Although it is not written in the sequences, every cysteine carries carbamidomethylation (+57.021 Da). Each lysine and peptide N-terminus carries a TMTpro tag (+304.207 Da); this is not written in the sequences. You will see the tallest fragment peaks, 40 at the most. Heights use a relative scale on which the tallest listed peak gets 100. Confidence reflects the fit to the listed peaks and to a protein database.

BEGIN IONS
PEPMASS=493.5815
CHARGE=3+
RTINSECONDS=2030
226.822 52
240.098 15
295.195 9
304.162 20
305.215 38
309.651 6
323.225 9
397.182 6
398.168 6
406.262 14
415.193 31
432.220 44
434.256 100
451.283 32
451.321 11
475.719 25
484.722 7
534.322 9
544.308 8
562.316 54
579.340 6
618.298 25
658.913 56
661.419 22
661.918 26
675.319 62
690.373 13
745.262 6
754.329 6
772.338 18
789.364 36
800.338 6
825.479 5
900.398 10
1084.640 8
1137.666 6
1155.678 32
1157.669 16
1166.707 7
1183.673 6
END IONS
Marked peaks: 304.162 -> y2, 305.215 -> whole tag, 309.651 -> y4^2+, 406.262 -> a1, 415.193 -> y3-17, 432.220 -> y3, 434.256 -> b1, 534.322 -> a2, 544.308 -> b2-18, 562.316 -> b2, 618.298 -> y4, 675.319 -> y5, 690.373 -> b3, 772.338 -> y6-17, 789.364 -> y6, 900.398 -> y7-17
Possible peptides:
1. EQQNGWQER | 0.99
Formula: C56[13C]7H96N18[15N]2O21
Error: -0.5 ppm
Intensity explained: 56%
Cleavages seen: 7 of 8

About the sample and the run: Proteins were digested with trypsin. Recorded on Orbitrap Fusion Lumos.